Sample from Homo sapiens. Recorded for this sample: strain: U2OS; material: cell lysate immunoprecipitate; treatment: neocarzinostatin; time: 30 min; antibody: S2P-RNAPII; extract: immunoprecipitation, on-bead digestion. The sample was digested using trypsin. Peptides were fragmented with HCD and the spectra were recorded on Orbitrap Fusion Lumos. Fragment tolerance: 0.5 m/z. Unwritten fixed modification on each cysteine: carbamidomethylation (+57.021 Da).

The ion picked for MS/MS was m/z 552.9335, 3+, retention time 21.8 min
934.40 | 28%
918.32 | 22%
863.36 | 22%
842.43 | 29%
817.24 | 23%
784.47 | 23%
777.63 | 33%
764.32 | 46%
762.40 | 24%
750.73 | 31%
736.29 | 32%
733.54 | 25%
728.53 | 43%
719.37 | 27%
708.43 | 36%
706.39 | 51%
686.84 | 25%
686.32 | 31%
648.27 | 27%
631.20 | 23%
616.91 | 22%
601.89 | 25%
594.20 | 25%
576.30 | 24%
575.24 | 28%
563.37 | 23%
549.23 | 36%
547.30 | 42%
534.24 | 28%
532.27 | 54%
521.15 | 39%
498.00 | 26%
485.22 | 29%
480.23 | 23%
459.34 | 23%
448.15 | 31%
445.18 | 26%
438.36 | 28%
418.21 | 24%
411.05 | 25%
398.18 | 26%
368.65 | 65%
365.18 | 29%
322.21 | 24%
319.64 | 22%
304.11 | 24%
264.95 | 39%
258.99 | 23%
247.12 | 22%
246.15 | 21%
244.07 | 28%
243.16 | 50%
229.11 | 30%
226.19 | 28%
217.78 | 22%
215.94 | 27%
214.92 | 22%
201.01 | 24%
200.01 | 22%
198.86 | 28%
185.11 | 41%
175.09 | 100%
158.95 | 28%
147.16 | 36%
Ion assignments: y1 +R = 175.09 | y3 +NR = 445.18 | y6^2+ +AFM = 398.18 | y8^2+ +FV = 521.15 | y9^2+ +G = 549.23 | y11^2+ +NC = 686.32 | b7 = 863.36 | b8 +A = 934.40 | b6 or y12^2+ = 764.32 | precursor-H2O^3+ = 547.30
Leading candidate: ERNCGFVAFMNRR (confidence 99%)
Mass error: +0.8 ppm; Cleavages seen: 7 of 12; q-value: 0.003; Protein's organism: Homo sapiens; Order not fixed by the main ion series: E1-R2, N3-C4, F6-V7, F9-M10, N11-R12